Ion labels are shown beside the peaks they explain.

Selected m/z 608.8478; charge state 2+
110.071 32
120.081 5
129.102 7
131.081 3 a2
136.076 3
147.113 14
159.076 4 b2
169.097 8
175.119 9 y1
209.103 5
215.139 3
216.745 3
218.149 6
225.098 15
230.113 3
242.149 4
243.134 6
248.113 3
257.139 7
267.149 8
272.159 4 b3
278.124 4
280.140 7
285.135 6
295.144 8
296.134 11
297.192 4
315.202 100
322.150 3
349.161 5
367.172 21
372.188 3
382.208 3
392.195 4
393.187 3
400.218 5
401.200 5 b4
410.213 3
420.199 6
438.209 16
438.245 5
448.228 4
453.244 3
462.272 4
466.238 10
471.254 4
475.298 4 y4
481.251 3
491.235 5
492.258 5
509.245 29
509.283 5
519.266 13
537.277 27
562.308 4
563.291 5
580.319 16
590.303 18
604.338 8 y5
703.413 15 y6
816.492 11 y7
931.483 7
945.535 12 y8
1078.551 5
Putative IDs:
#1 SALEIVETAKR [probable]
PTMs: none | Monoisotopic mass: 1215.6823 Da | Error: -1.0 ppm | Cleavages seen: 7 of 10 | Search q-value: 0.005 | Precursor neutral mass: 1215.681 Da | Stretches of unproven order: S1-A2, T8-K10

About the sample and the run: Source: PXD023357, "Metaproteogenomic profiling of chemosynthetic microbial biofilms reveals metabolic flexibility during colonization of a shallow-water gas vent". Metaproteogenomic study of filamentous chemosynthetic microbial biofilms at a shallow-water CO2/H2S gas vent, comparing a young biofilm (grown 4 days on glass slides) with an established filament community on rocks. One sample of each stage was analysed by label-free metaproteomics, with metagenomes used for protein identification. Digestion was done with trypsin.